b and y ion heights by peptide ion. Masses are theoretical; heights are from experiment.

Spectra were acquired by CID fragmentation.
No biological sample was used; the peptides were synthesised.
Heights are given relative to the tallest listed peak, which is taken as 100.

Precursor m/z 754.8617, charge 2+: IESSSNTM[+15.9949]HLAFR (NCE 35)
1395.632 ... 0.2 y12+
1334.604 ... 12.3 b12+
1266.590 ... 18.5 y11+
1187.536 ... 13.5 b11+
1179.557 ... 5.5 y10+
1116.499 ... 19.5 b10+
1092.526 ... 15.0 y9+
1005.493 ... 16.2 y8+
1003.415 ... 9.8 b9+
891.451 ... 14.3 y7+
866.356 ... 4.0 b8+
790.403 ... 9.2 y6+
719.321 ... 6.6 b7+
698.320 ... 24.0 y12++
667.806 ... 1.6 b12++
643.367 ... 25.3 y5+
633.798 ... 100.0 y11++
618.273 ... 3.2 b6+
594.272 ... 1.1 b11++
590.282 ... 15.5 y10++
558.753 ... 1.5 b10++
546.766 ... 6.6 y9++
506.309 ... 19.9 y4+
504.230 ... 0.7 b5+
503.250 ... 5.3 y8++
502.211 ... 0.9 b9++
446.229 ... 1.7 y7++
417.198 ... 1.3 b4+
393.224 ... 27.1 y3+
330.166 ... 2.5 b3+
322.187 ... 12.3 y2+
243.134 ... 4.0 b2+

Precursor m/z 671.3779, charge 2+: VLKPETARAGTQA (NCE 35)
1242.680 ... 0.1 y12+
1129.596 ... 2.2 y11+
1124.642 ... 1.1 b11+
1023.595 ... 0.5 b10+
1001.501 ... 100.0 y10+
966.573 ... 1.6 b9+
904.448 ... 2.6 y9+
895.536 ... 1.4 b8+
775.406 ... 3.5 y8+
739.435 ... 1.0 b7+
626.854 ... 8.9 b12++
621.844 ... 2.9 y12++
603.321 ... 3.1 y6+
567.350 ... 1.9 b5+
565.302 ... 49.2 y11++
562.825 ... 1.5 b11++
512.301 ... 0.8 b10++
501.254 ... 3.5 y10++
448.272 ... 0.6 b8++
447.220 ... 0.6 y5+
438.307 ... 0.7 b4+
376.183 ... 0.2 y4+
370.221 ... 0.2 b7++
341.255 ... 2.7 b3+
319.161 ... 0.1 y3+
302.164 ... 0.2 y6++
218.114 ... 0.2 y2+
213.160 ... 0.7 b2+

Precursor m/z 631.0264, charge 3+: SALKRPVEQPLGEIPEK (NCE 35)
1518.864 ... 0.2 b14+
1405.780 ... 0.5 b13+
1335.715 ... 0.3 y12+
1276.737 ... 0.8 b12+
1238.663 ... 1.0 y11+
1219.716 ... 0.4 b11+
1139.594 ... 1.7 y10+
1106.632 ... 1.6 b10+
1010.552 ... 26.8 y9+
1009.579 ... 35.7 b9+
902.520 ... 3.0 y16++
882.493 ... 100.0 y8+
881.520 ... 33.9 b8+
872.983 ... 27.8 b16++
867.001 ... 45.3 y15++
810.459 ... 97.5 y14++
808.462 ... 9.4 b15++
785.440 ... 22.6 y7+
759.936 ... 94.7 b14++
752.478 ... 18.7 b7+
746.412 ... 65.5 y13++
703.394 ... 93.0 b13++
672.356 ... 82.2 y6+
668.361 ... 7.1 y12++
653.409 ... 5.4 b6+
638.872 ... 7.5 b12++
619.835 ... 69.4 y11++
615.335 ... 19.7 y5+
610.362 ... 70.7 b11++
570.301 ... 7.2 y10++
556.357 ... 19.1 b5+
553.819 ... 29.7 b10++
505.779 ... 56.2 y9++
505.293 ... 56.2 b9++
486.292 ... 58.2 y4+
441.750 ... 51.1 y8++
441.264 ... 51.1 b8++
400.255 ... 5.3 b4+
393.224 ... 4.8 y7++
373.208 ... 66.9 y3+
327.208 ... 2.8 b6++
308.171 ... 2.5 y5++
276.155 ... 6.5 y2+
272.160 ... 15.7 b3+
187.108 ... 2.2 y3++